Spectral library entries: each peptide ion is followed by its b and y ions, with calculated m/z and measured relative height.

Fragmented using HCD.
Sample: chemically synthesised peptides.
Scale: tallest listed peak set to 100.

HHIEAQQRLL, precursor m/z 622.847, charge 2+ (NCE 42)
```text
mz[275.125]=90 = b2
mz[401.287]=6 = y3
mz[529.346]=9 = y4
mz[554.317]=9 = y9^2
mz[657.404]=11 = y5
mz[728.441]=50 = y6
mz[857.484]=100 = y7
mz[970.568]=90 = y8
mz[1107.627]=22 = y9
```

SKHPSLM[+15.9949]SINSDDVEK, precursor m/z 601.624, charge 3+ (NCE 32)
```text
mz[147.113]=9 = y1
mz[216.134]=11 = b2
mz[276.155]=11 = y2
mz[325.685]=3 = b6^2
mz[353.193]=13 = b3
mz[375.224]=9 = y3
mz[399.202]=8 = b7^2
mz[442.718]=16 = b8^2
mz[450.246]=3 = b4
mz[490.251]=14 = y4
mz[499.260]=6 = b9^2
mz[537.278]=2 = b5
mz[556.282]=3 = b10^2
mz[577.256]=1 = y10^2
mz[605.278]=8 = y5
mz[650.362]=7 = b6
mz[692.310]=26 = y6
mz[714.825]=4 = b13^2
mz[725.840]=8 = y13^2
mz[764.359]=2 = b14^2
mz[794.370]=3 = y14^2
mz[797.397]=9 = b7
mz[806.353]=100 = y7
mz[884.429]=15 = b8
mz[919.437]=9 = y8
mz[997.514]=3 = b9
mz[1006.469]=19 = y9
mz[1153.504]=1 = y10
```

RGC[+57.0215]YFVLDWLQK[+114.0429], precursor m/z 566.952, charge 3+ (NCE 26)
```text
mz[261.156]=70 = y1
mz[342.650]=27 = b5^2
mz[389.214]=39 = y2
mz[502.298]=17 = y3
mz[537.224]=55 = b4
mz[684.292]=100 = b5
mz[688.378]=23 = y4
mz[783.361]=92 = b6
mz[803.405]=39 = y5
mz[896.445]=21 = b7
mz[916.489]=46 = y6
mz[1011.472]=36 = b8
mz[1015.557]=15 = y7
mz[1197.551]=21 = b9
```

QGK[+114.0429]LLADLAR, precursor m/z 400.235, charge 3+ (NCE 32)
```text
mz[175.119]=24 = y1
mz[180.124]=1 = y3^2
mz[186.087]=2 = b2
mz[246.156]=23 = y2
mz[359.240]=68 = y3
mz[428.225]=5 = b3
mz[474.267]=76 = y4
mz[541.309]=4 = b4
mz[545.304]=100 = y5
mz[658.388]=18 = y6
mz[771.472]=6 = y7
```